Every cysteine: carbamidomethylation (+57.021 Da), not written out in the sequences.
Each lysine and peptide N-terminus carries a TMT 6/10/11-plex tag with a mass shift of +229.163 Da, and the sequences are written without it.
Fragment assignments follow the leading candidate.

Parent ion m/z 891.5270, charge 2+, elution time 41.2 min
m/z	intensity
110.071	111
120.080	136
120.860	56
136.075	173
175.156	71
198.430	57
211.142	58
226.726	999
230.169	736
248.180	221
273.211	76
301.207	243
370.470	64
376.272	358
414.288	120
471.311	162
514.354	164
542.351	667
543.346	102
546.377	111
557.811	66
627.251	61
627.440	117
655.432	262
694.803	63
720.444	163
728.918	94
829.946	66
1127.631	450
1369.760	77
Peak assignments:
- y1, 376.272
- y3, 546.377
- y5, 720.444
- y8, 1127.631
- b1, 301.207
- b2, 414.288
- b3, 471.311
- b4, 542.351
- b5, 655.432
- a1, 273.211
- a4, 514.354
- a5, 627.440
- int IP, 211.142
- immonium F, 120.080
- immonium Y, 136.075
- tag ion, 230.169
- b4 iso1, 543.346
Possible peptides:
1. AIGAIPYFSSGLK (prob. 99%)
Chemical formula: C79[13C]8H138N16[15N]2O21 | Precursor mass error: -5.5 ppm | Matched intensity: 67% | Bonds covered: 8 of 12 | Precursor neutral mass: 1781.039 Da | Peptide ends: one end was not made by the enzyme | Order taken from the database: P6-F8, G11-L12

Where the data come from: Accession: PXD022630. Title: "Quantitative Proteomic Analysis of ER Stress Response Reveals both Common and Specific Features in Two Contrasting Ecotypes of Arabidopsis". The specimen is from Arabidopsis thaliana. Recorded for this sample: material: whole seedlings. Peptides were produced with trypsin as the protease. Instrument: Q Exactive, HCD.